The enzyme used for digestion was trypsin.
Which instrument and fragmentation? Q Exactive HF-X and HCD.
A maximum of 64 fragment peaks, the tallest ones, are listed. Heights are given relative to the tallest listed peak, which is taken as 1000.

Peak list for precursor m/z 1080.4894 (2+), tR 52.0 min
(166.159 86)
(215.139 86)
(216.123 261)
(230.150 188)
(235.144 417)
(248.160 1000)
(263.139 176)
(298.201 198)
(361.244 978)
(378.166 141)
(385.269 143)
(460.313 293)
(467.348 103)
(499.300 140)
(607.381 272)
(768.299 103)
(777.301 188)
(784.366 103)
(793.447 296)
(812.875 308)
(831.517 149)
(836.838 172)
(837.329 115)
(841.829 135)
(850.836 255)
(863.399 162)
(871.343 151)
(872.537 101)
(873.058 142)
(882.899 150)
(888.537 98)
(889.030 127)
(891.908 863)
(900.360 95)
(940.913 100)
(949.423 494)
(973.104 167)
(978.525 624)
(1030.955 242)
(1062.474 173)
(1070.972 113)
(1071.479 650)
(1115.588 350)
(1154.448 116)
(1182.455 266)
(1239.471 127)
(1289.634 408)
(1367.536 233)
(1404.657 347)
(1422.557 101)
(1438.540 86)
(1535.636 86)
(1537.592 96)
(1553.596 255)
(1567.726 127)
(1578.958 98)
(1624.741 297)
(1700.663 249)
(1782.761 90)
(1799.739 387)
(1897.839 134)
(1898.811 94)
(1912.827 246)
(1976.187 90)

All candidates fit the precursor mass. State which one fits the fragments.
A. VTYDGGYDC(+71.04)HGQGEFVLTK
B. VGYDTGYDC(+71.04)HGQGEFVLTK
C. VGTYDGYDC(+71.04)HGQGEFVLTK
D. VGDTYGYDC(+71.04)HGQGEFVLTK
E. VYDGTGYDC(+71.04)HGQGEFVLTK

(E)
Matched b and y ion counts: 25 for A, 26 for B, 25 for C, 25 for D and 30 for E.

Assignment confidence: 0.90
Labelled peaks:
internal-LT	215.139
y2-H2O+	230.150
a2+	235.144
y2+	248.160
b2+	263.139
y3+	361.244
b3+	378.166
y4+	460.313
y5+	607.381
b14-H2O++	768.299
b14++	777.301
y13++	784.366
y7+	793.447
y14++	812.875
b15-H2O++	841.829
b15++	850.836
y15++	863.399
b8+	871.343
y16-H2O++	882.899
y16++	891.908
y17-NH3++	940.913
y17++	949.423
y9+	978.525
y18++	1030.955
p-H2O++	1071.479
y10+	1115.588
b10+	1182.455
b11+	1239.471
y11+	1289.634
b12+	1367.536
y12+	1404.657
b14+	1553.596
y13+	1567.726
y14+	1624.741
b15+	1700.663
b16+	1799.739
y17+	1897.839
b17+	1912.827